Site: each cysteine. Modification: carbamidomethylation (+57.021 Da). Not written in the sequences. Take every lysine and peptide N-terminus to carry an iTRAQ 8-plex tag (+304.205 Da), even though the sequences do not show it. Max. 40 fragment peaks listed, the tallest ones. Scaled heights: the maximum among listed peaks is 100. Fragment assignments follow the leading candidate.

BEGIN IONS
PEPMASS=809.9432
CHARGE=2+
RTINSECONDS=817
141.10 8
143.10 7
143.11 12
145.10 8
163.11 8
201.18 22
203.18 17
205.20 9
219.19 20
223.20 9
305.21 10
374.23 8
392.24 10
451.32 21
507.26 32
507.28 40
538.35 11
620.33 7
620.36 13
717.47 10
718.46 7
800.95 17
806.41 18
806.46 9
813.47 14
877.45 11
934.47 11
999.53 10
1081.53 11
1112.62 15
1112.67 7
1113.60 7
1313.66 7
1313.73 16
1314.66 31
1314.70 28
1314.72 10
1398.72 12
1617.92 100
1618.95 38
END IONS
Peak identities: 451.32 y1, 538.35 y2, 813.47 y5, 999.53 y7, 1112.62 y8, 392.24 b1, 507.28 b2, 620.36 b3, 806.41 b5, 877.45 b6, 934.47 b7, 1081.53 b8, 800.95 prec-H2O^2
Interpretation: SDLGEAGFSK - 0.99
Share of listed intensity explained: 30% | Bond coverage: 8 of 9 | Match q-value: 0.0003 | Neutral mass: 1617.872 Da | Residues whose order the peaks leave open: G4-E5

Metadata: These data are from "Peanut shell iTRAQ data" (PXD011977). Biological source: Arachis hypogaea. Recorded for this sample: run type: fraction series; material: shell; extract: high-pH reversed-phase peptide fraction; itraq channels: mixed treatment conditions. Digestion was done with trypsin. The instrument was TripleTOF 5600.